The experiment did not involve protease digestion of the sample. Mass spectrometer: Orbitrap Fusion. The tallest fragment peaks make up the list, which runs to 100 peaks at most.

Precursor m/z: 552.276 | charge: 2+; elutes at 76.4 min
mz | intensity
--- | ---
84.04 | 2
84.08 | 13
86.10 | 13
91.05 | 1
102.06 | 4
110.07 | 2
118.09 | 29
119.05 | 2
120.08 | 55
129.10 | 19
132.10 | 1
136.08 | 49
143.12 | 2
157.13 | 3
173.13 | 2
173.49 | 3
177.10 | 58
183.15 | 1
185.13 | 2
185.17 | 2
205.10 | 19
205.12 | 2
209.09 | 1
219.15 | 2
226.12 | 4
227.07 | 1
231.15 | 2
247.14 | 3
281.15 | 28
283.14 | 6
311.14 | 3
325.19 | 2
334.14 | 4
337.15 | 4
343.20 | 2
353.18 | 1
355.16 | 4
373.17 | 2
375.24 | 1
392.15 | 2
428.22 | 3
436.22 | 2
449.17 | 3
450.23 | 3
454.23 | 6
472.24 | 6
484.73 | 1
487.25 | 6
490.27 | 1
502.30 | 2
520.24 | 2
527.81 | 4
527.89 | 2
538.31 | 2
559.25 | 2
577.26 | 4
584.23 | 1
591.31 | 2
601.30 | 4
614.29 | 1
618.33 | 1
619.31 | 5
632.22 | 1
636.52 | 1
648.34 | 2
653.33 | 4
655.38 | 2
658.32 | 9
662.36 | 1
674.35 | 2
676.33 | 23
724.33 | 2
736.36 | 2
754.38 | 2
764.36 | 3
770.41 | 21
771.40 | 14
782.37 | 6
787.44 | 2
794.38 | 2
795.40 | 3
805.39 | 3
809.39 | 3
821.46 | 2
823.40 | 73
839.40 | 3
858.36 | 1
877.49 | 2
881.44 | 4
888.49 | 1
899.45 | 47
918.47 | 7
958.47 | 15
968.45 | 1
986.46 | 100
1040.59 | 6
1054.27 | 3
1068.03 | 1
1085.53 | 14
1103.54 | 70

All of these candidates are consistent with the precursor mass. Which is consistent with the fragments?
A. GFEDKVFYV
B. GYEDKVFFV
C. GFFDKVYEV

Selected: A, GFEDKVFYV.

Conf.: 0.99
Labelled peaks: 986.46 b8 | 823.40 b7 | 1103.54 precursor | 177.10 a2 | 120.08 immonium F | 136.08 immonium Y | 899.45 y7 | 118.09 y1 | 281.15 y2 | 676.33 b6 | 770.41 y6 | 205.10 b2 | 958.47 a8 | 84.08 immonium K-NH3 | 658.32 b6-H2O | 472.24 internal EDKV | 283.14 internal FY-CO | 577.26 b5 | 334.14 b3 | 881.44 y7-H2O | 102.06 immonium E | 355.16 internal EDK-H2O | 449.17 b4 | 311.14 internal FY | 450.23 y7(2+) | 428.22 y3 | 805.39 b7-H2O | 247.14 internal VF | 795.40 a7 | 343.20 internal DKV | 520.24 internal FEDK | 373.17 internal EDK | 392.15 internal FED | 84.04 immonium E-H2O | 219.15 internal VF-CO | 655.38 y5 | 559.25 b5-H2O | 648.34 a6 | 968.45 b8-H2O | 375.24 internal KVF | 490.27 internal DKVF | 484.73 b8-H2O(2+)